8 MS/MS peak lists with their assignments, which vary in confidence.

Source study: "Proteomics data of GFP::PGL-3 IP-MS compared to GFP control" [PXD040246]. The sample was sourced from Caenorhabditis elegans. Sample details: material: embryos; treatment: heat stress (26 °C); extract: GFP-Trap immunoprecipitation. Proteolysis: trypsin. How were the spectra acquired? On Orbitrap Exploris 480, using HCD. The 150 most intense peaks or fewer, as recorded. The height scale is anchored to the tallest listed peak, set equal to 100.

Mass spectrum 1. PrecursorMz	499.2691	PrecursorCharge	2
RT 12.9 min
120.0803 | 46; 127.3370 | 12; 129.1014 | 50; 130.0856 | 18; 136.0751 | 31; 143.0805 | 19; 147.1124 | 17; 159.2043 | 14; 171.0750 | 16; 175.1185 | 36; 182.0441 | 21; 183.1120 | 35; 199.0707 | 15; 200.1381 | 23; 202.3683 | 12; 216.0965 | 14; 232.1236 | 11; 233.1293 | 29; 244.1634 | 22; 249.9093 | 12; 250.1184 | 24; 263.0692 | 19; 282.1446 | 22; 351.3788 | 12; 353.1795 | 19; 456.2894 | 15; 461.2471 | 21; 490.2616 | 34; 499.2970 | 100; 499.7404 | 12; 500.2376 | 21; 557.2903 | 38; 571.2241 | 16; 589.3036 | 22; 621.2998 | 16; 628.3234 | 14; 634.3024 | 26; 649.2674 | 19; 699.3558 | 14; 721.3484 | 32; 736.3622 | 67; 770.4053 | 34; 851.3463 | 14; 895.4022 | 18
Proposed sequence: QVAAAPSEPK
Confidence in the match: 0.95
PTMs: none
Backbone bonds with an ion: 6 of 9
Ions assigned: 147.11 [y(1)], 244.16 [y(2)], 557.29 [y(5)], 628.32 [y(6)], 699.36 [y(7)], 770.41 [y(8)], 129.10 [y(1)-H2O], 130.09 [y(1)-NH3], 282.14 [b(3)-NH3], 353.18 [b(4)-NH3], 736.36 [b(8)-H2O], 200.14 [a(2)], 490.26 [prec-H2O(2+)]

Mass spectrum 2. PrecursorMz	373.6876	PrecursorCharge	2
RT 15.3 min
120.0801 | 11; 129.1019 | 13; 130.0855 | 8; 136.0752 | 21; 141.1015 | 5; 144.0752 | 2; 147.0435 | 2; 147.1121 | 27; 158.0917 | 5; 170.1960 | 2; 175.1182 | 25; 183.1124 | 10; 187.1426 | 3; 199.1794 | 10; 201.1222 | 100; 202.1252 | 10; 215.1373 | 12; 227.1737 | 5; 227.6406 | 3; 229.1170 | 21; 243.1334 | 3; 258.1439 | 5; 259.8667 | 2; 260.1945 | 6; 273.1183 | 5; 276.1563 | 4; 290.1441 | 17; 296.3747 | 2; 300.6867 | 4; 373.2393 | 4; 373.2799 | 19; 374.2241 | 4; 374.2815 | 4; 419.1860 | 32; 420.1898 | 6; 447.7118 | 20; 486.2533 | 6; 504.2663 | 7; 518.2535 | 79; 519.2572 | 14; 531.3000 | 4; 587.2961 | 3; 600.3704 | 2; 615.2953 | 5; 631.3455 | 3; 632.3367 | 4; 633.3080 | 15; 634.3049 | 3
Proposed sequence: no confident match

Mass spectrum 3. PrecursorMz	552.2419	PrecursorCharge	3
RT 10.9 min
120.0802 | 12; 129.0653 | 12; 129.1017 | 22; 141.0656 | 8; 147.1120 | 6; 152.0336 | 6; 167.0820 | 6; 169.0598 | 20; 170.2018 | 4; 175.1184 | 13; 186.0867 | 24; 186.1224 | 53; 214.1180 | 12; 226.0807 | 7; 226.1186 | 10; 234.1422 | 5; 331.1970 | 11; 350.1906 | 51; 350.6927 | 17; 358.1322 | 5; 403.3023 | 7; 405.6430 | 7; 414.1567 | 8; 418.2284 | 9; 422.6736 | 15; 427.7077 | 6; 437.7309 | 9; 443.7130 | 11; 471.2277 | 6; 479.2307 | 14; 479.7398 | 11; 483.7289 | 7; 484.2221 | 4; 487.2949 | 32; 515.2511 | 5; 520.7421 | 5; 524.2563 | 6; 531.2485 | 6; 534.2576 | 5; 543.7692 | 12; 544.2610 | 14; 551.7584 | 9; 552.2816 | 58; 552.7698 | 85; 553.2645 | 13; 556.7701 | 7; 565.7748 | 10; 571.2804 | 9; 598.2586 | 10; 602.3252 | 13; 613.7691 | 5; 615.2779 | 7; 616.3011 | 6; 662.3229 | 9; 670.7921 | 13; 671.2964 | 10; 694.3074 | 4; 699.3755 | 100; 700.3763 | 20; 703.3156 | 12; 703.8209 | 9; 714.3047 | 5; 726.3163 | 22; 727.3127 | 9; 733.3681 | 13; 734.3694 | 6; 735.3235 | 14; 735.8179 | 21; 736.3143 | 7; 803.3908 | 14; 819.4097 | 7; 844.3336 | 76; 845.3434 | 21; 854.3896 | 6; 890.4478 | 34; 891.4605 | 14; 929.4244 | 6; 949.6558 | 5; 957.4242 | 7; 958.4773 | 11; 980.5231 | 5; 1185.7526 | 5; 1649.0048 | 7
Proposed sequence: GQENENEKQEM[+15.9949]FR
Confidence in the match: 0.95
PTMs: oxidation on M11
Backbone bonds with an ion: 7 of 12
Ions assigned: 175.12 [y(1)], 598.26 [y(4)], 726.32 [y(5)], 427.71 [y(6)(2+)], 613.77 [y(9)(2+)], 670.79 [y(10)(2+)], 735.32 [y(11)(2+)], 186.09 [b(2)], 534.26 [y(4)-CH4SO], 662.32 [y(5)-CH4SO], 703.32 [y(11)-CH4SO(2+)], 169.06 [b(2)-NH3], 120.08 [immonium F], 671.30 [y(10)(2+) isotope], 703.82 [y(11)-CH4SO(2+) isotope]

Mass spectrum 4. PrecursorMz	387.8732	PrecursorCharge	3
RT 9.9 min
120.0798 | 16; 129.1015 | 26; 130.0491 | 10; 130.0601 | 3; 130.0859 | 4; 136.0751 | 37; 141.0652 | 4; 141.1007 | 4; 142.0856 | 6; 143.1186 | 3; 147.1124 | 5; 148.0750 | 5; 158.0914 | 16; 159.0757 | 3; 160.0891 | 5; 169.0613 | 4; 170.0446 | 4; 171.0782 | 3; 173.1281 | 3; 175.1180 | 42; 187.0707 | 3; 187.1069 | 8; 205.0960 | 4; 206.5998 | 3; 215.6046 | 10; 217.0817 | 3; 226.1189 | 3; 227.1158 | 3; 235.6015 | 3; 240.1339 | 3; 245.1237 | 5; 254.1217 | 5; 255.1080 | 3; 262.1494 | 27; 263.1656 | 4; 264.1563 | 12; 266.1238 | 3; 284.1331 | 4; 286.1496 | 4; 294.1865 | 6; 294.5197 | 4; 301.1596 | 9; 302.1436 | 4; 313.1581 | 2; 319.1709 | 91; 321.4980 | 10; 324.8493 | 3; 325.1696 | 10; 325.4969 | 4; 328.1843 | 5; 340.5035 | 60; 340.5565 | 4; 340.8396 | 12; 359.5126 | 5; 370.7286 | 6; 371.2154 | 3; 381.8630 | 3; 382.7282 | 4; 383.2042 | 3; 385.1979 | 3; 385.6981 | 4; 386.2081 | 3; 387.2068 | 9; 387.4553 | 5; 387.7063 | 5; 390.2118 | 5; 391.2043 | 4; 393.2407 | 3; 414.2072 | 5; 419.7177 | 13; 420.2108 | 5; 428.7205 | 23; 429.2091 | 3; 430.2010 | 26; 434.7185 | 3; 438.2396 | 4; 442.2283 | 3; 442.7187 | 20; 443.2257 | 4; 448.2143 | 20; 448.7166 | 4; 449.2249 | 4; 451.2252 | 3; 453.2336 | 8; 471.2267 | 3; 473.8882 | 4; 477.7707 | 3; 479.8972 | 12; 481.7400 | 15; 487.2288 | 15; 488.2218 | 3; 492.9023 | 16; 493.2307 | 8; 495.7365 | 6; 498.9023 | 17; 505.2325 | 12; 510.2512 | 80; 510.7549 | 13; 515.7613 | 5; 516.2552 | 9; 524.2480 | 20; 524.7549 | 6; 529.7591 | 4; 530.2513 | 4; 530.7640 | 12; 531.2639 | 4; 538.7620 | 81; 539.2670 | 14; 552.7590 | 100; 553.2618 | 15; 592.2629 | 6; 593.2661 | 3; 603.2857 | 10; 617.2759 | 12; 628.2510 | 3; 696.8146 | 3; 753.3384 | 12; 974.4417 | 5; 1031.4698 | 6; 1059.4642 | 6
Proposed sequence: no peptide assigned

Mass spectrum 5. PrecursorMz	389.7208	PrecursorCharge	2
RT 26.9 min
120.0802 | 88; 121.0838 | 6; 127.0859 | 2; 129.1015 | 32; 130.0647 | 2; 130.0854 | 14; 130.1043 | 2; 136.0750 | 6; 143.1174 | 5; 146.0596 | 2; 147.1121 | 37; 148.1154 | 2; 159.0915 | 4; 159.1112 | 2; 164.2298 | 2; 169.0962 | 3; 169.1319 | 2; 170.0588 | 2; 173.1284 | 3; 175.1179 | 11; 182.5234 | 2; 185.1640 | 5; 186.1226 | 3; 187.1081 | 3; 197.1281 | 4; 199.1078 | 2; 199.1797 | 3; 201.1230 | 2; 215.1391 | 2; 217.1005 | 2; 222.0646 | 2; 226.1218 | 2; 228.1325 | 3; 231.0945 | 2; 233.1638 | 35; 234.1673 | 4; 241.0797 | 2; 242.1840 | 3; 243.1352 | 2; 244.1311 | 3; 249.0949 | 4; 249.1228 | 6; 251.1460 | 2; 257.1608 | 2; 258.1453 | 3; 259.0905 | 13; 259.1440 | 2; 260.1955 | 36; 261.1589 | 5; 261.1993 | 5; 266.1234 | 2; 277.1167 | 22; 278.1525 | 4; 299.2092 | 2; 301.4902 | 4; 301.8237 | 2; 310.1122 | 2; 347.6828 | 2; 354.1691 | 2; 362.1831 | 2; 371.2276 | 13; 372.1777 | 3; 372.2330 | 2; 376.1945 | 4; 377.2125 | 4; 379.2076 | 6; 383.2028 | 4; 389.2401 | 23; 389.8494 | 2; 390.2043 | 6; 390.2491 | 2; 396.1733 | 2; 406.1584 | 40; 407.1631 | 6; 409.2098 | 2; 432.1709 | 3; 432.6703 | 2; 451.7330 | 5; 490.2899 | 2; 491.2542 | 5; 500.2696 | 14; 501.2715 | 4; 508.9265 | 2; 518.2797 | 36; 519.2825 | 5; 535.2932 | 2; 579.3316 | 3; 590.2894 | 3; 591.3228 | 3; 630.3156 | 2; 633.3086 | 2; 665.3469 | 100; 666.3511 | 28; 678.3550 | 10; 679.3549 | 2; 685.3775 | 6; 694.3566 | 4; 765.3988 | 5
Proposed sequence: not identified

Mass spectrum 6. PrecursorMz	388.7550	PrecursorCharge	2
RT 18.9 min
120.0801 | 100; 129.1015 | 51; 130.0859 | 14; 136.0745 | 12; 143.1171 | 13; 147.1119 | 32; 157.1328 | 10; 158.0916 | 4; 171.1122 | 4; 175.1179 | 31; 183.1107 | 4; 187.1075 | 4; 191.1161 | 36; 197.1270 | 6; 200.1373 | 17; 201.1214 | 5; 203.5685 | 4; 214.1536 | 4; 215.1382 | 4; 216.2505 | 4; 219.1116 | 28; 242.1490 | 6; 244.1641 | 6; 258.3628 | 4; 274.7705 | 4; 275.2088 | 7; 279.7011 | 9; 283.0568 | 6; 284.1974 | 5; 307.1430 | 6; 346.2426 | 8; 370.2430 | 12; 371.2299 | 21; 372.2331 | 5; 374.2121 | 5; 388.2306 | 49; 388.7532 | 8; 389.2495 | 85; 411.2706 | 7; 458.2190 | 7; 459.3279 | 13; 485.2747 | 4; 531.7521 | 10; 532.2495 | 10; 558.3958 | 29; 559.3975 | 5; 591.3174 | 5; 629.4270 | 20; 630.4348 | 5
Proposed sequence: FAVLAKK
Confidence in the match: 0.95
PTMs: none
Backbone bonds with an ion: 6 of 6
Ions assigned: 147.11 [y(1)], 275.21 [y(2)], 346.24 [y(3)], 459.33 [y(4)], 558.40 [y(5)], 279.70 [y(5)(2+)], 629.43 [y(6)], 219.11 [b(2)], 129.10 [y(1)-H2O], 130.09 [y(1)-NH3], 191.12 [a(2)], 388.75 [prec(2+)], 143.12 [int(AV-CO)], 171.11 [int(AV)], 200.14 [int(AK)], 284.20 [int(AVL)], 120.08 [immonium F], 559.40 [y(5) isotope], 630.43 [y(6) isotope]

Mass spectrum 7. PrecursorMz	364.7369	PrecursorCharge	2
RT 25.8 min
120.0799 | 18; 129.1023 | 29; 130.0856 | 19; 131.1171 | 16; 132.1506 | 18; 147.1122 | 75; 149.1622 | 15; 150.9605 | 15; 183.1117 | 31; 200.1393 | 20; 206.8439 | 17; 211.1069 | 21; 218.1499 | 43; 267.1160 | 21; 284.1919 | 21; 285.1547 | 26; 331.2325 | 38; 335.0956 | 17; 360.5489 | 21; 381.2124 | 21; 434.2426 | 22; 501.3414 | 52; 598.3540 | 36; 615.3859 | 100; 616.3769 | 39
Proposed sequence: LNGLLAK
Confidence in the match: 0.95
PTMs: none
Backbone bonds with an ion: 6 of 6
Ions assigned: 147.11 [y(1)], 218.15 [y(2)], 331.23 [y(3)], 501.34 [y(5)], 615.39 [y(6)], 285.15 [b(3)], 129.10 [y(1)-H2O], 130.09 [y(1)-NH3], 598.35 [y(6)-NH3], 211.11 [b(2)-NH3], 381.21 [b(4)-NH3], 200.14 [a(2)]

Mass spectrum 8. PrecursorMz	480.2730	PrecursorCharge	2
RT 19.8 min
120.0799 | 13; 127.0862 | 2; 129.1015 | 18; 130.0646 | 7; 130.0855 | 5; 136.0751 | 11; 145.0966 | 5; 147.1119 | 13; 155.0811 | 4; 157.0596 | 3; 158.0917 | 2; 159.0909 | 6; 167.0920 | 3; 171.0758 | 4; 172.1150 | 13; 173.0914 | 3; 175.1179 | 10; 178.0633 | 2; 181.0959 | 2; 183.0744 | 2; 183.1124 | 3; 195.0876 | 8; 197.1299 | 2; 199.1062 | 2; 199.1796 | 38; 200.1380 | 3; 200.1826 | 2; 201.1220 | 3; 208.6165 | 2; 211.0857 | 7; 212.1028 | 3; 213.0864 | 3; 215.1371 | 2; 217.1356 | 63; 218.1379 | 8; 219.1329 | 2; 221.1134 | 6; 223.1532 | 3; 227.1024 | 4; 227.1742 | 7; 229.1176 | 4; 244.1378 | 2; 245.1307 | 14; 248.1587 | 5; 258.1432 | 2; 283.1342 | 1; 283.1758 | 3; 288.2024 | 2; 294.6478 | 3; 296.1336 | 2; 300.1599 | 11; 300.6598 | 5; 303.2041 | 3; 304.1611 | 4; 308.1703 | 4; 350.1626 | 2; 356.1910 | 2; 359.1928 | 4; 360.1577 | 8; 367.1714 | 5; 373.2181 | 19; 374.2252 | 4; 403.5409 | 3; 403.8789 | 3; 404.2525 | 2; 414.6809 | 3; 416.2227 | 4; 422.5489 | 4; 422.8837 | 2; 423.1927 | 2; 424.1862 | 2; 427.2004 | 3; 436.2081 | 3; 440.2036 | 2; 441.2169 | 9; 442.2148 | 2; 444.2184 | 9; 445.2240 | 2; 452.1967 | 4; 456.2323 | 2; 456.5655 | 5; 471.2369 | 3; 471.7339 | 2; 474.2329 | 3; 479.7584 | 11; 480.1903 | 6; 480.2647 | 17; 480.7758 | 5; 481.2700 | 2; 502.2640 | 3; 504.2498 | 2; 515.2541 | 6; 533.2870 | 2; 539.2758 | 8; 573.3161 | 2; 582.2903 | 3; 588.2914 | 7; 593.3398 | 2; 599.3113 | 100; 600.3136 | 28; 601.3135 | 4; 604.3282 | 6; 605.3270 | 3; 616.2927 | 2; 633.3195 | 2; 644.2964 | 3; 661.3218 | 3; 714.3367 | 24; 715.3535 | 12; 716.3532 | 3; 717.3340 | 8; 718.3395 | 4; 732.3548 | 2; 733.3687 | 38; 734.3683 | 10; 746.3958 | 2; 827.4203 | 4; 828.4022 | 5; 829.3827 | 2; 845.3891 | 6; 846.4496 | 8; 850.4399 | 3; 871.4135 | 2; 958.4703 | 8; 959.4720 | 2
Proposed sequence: LIEAETGVK
Confidence in the match: 0.98
PTMs: none
Backbone bonds with an ion: 7 of 8
Ions assigned: 147.11 [y(1)], 303.20 [y(3)], 404.25 [y(4)], 533.29 [y(5)], 604.33 [y(6)], 733.37 [y(7)], 846.45 [y(8)], 227.17 [b(2)], 129.10 [y(1)-H2O], 130.09 [y(1)-NH3], 258.14 [y(5)-H2O(2+)], 715.35 [y(7)-H2O], 199.18 [a(2)], 200.18 [a(2) isotope], 605.33 [y(6) isotope], 716.35 [y(7)-H2O isotope], 734.37 [y(7) isotope]